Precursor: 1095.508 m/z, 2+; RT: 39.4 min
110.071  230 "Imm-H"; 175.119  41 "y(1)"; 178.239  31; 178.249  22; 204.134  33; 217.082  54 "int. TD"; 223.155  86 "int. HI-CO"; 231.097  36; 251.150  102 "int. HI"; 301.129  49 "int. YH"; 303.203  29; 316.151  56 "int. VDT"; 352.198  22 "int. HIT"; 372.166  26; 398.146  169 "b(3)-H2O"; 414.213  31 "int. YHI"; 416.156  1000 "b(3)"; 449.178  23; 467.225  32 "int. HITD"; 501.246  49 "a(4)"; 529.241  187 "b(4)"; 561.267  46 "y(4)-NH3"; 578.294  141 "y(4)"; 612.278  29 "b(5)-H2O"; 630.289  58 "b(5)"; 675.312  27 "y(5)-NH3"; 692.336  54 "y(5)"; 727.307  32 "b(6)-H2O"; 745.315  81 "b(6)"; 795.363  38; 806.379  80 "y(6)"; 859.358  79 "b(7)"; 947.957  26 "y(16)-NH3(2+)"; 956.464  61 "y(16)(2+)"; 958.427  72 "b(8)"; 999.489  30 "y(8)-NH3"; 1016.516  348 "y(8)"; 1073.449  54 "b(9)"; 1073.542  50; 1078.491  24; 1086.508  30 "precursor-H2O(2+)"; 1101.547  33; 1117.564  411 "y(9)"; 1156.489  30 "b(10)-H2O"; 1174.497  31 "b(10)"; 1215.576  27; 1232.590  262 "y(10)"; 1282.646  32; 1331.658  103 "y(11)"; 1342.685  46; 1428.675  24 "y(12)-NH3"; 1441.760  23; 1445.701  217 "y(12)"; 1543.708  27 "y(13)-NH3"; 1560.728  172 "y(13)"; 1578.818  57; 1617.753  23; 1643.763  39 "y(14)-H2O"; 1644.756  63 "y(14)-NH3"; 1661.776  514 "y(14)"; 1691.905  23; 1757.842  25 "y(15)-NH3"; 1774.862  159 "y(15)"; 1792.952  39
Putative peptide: DYHITDNVDTPINNPYE(me)R, moderate
Neutral mass: 2189.001 Da

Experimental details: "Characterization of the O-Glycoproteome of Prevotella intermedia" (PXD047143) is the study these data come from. organism=Prevotella intermedia ATCC 25611 = DSM 20706. Sample details: strain: ATCC 25611. Proteins were digested with trypsin. How were the spectra acquired? On Orbitrap Fusion Lumos, using HCD.